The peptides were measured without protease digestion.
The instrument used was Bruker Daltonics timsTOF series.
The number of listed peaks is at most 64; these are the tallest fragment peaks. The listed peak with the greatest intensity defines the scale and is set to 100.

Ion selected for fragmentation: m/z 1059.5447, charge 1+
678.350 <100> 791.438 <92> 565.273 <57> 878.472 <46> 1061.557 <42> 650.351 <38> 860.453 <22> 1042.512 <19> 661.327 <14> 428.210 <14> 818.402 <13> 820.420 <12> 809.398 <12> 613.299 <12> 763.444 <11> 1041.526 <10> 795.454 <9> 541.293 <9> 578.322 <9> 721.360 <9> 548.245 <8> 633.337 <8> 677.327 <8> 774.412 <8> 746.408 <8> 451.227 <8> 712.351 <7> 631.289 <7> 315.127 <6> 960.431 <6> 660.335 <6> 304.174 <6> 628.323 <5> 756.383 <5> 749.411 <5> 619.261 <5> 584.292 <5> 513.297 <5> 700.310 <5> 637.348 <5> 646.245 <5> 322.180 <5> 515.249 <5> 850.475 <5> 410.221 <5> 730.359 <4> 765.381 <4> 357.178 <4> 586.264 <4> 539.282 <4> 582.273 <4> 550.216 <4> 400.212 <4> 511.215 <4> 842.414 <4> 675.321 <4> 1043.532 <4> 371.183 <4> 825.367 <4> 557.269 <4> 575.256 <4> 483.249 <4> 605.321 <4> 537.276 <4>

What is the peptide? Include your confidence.
HIAENILSY
Chance of being right: 99%

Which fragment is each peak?
315.13: AEN internal
322.18: b3
357.18: ENI internal
428.21: IAEN internal
451.23: b4
537.28: a5
548.25: b5-NH3
565.27: b5
650.35: a6
660.34: b6-H2O
661.33: b6-NH3
678.35: b6
763.44: a7
774.41: b7-NH3
791.44: b7
809.40: y7
850.48: a8
860.45: b8-H2O
878.47: b8
1041.53: precursor-H2O
1042.51: precursor-NH3
1043.53: precursor-NH3 isotope

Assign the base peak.
It is b6 at m/z 678.350: the first 6 residues (HIAENI), charge 1+.

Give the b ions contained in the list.
b3, b4, b5, b6, b7 and b8.